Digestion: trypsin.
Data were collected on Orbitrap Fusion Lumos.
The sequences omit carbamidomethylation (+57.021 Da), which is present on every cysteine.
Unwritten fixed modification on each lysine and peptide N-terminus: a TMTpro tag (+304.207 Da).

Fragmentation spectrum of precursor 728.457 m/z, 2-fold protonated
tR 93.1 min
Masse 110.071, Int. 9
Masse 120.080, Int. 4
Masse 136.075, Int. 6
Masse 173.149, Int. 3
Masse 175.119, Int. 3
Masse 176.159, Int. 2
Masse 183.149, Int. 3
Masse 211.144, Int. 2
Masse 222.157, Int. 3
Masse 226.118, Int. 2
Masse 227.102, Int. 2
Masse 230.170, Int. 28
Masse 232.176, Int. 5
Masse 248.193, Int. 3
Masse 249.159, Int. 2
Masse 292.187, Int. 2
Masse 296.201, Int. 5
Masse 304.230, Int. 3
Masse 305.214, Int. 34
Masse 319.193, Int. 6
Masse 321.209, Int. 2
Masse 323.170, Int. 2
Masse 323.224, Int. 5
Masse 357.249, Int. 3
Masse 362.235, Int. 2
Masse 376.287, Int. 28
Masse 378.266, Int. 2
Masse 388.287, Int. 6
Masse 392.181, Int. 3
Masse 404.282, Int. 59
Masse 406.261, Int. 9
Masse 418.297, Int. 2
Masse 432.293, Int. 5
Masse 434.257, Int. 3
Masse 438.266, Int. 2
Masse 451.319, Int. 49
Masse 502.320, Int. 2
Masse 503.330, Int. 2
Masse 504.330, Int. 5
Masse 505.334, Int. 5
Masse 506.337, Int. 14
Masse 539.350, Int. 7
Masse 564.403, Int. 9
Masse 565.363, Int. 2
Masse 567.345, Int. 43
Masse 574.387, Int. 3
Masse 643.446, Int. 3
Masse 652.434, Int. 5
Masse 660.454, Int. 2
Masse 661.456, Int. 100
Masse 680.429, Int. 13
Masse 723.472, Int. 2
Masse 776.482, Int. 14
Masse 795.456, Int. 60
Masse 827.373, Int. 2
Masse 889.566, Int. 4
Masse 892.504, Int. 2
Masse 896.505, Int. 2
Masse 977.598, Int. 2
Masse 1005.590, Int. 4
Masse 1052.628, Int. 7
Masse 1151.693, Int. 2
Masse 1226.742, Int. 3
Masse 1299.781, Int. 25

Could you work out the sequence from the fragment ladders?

Precursor at m/z 728.457 and 2+, hence neutral mass 1454.899 Da.

y series from the C-terminal end, starting value H2O + H+ (19.018):
y1 451.319: +432.301 = K(+304.21)
y2 564.403: +113.084 = L/I
y3 661.456: +97.053 = P
y4 776.482: +115.026 = D
y5 889.566: +113.084 = L/I
y6 1052.628: +163.062 = Y
Spacing between the final y ion and MH+: 403.28 = V with the terminal +304.21

b ions read from the N-terminal end; the starting point is a proton (1.007):
b1 404.282: +403.275 = V with the terminal +304.21
b2 567.345: +163.063 = Y
b3 680.429: +113.084 = L/I
b4 795.456: +115.027 = D
b5 892.504: +97.048 = P
b6 1005.590: +113.086 = L/I
Last b ion to whole peptide (MH+, less water): 432.31 = K(+304.21)

Calculated mass 1454.899 Da; matched peptide VYIDPLK. The mass differences alone cannot distinguish L from I.

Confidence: 99%
Peak identities: {"136.08": "immonium Y", "183.15": "int(PL-CO)", "211.14": "int(PL)", "305.21": "cleaved tag", "376.29": "a1", "392.18": "int(YID)", "404.28": "b1", "451.32": "y1", "539.35": "a2", "564.40": "y2", "567.35": "b2", "643.45": "y3-H2O", "652.43": "a3", "661.46": "y3", "680.43": "b3", "776.48": "y4", "795.46": "b4", "889.57": "y5", "892.50": "b5", "977.60": "a6", "1005.59": "b6", "1052.63": "y6"}